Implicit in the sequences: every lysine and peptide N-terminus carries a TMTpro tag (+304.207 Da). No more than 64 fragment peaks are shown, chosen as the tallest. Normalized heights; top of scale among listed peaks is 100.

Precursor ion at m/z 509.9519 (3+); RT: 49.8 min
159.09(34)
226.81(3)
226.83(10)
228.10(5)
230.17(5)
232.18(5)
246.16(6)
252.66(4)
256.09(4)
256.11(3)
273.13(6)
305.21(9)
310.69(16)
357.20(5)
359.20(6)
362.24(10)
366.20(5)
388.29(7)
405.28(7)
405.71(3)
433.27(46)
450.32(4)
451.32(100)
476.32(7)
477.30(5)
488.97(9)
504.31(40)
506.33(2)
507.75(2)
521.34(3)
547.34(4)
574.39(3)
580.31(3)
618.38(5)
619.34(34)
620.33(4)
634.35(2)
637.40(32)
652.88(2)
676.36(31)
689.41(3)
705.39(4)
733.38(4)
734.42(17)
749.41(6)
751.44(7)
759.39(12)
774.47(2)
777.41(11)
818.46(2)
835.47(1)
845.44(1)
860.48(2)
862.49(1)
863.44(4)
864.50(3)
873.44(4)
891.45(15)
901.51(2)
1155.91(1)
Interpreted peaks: 159.09 imm. W | 305.21 intact tag | 310.69 y2-NH3++ | 362.24 b1 | 405.28 a2 | 433.27 b2 | 451.32 y1 | 476.32 a3 | 504.31 b3 | 619.34 b4 | 637.40 y2 | 676.36 b5 | 734.42 y3-NH3 | 749.41 a6 | 751.44 y3 | 759.39 b6-H2O | 777.41 b6 | 873.44 b7-H2O | 891.45 b7
Plausible peptides:
  GAADGTNWK (99%)
Elemental formula: C55[13C]14H108N14[15N]4O20
Calculated mass: 1526.8338 Da
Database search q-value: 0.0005
Residues the ladder does not order: none

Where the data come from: Proteins were digested with trypsin. Acquisition instrument: Orbitrap Fusion Lumos.